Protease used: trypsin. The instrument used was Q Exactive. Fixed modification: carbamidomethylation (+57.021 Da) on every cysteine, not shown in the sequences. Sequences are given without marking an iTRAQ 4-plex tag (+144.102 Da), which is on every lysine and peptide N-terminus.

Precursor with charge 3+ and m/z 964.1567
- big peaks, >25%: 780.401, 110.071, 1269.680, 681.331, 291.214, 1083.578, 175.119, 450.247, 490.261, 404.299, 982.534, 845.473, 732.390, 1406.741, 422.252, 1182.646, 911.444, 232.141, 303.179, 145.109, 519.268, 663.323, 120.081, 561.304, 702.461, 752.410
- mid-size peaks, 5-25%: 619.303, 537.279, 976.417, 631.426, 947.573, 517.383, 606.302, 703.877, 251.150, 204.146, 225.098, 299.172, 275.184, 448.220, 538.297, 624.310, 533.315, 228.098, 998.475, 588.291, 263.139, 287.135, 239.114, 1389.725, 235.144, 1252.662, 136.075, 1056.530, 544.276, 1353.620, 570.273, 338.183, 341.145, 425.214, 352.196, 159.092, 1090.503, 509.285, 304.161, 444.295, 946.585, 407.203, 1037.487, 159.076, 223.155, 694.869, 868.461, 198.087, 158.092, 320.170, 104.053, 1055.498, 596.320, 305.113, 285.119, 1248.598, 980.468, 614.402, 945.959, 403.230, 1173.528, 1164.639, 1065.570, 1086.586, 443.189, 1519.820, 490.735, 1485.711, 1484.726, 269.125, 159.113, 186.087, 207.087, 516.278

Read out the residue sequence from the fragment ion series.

The precursor, m/z 964.1567 with charge state 3+, has neutral mass 2889.448 Da.

For the y series, read from the C-terminus and start from water plus a proton (19.018):
y1 175.119: +156.101 = R
y2 304.161: +129.042 = E
y3 403.230: +99.069 = V
y4 490.261: +87.031 = S
y5 619.303: +129.042 = E
y6 732.390: +113.087 = L/I
y7 845.473: +113.083 = L/I
y8 982.534: +137.061 = H
y9 1083.578: +101.044 = T
y10 1182.646: +99.068 = V
y11 1269.680: +87.034 = S
y12 1406.741: +137.061 = H
y13 1519.820: +113.079 = L/I
Interval from the last y ion to the full peptide (MH+): 1370.64 = an open gap

Reading the b ions from the N-terminus, with a proton (1.007) as the start:
b1 232.141: +231.134 = S with the terminal +144.10
b2 303.179: +71.038 = A
b3 450.247: +147.068 = F
b4 537.279: +87.032 = S
b5 624.310: +87.031 = S
b6 681.331: +57.021 = G
b7 780.401: +99.070 = V
b8 911.444: +131.043 = M
b9 998.475: +87.031 = S
b10 1055.498: +57.023 = G
b? 1484.726: +429.228 = an open gap

Between the cleavages of b 1055.498 and y 1519.820, by the precursor mass: 316.14 = maybe C(+57.02) + R; order not shown

Putting the steps together: SAFSSGVMSG<316.14>LHSVTHLLESVER. This is not a full sequence. Read L as L or I.

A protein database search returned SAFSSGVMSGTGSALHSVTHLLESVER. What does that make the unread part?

- TGSA: calculated 316.138, observed 316.14
Peptide mass: 2889.441 Da (calculated).

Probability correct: 0.99
Assignments:
- 175.119: y1 +R
- 304.161: y2 +E
- 403.230: y3 +V
- 490.261: y4 +S
- 619.303: y5 +E
- 732.390: y6 +L
- 845.473: y7 +L
- 982.534: y8 +H
- 1083.578: y9 +T
- 1182.646: y10 +V
- 1269.680: y11 +S
- 1406.741: y12 +H
- 703.877: y12(2+)
- 1519.820: y13 +L
- 232.141: b1 +S
- 303.179: b2 +A
- 450.247: b3 +F
- 537.279: b4 +S
- 624.310: b5 +S
- 681.331: b6 +G
- 780.401: b7 +V
- 911.444: b8 +M
- 998.475: b9 +S
- 1055.498: b10 +G
- 1484.726: b15
- 158.092: y1-NH3
- 287.135: y2-NH3
- 1065.570: y9-H2O
- 1164.639: y10-H2O
- 1252.662: y11-NH3
- 1389.725: y12-NH3
- 694.869: y12-H2O(2+)
- 519.268: b4-H2O
- 606.302: b5-H2O
- 663.323: b6-H2O
- 980.468: b9-H2O
- 1037.487: b10-H2O
- 1353.620: b14-H2O
- 945.959: b19-H2O(2+)
- 204.146: a1
- 275.184: a2
- 422.252: a3
- 509.285: a4
- 596.320: a5
- 752.410: a7
- 159.076: internal GT
- 207.087: internal HS-H2O
- 223.155: internal LH-CO
- 225.098: internal HS
- 239.114: internal TH
- 251.150: internal LH
- 320.170: internal LHS-H2O
- 338.183: internal LHS
- 352.196: internal THL
- 425.214: internal HSVT
- 104.053: immonium M
- 110.071: immonium H
- 120.081: immonium F
- 145.109: whole tag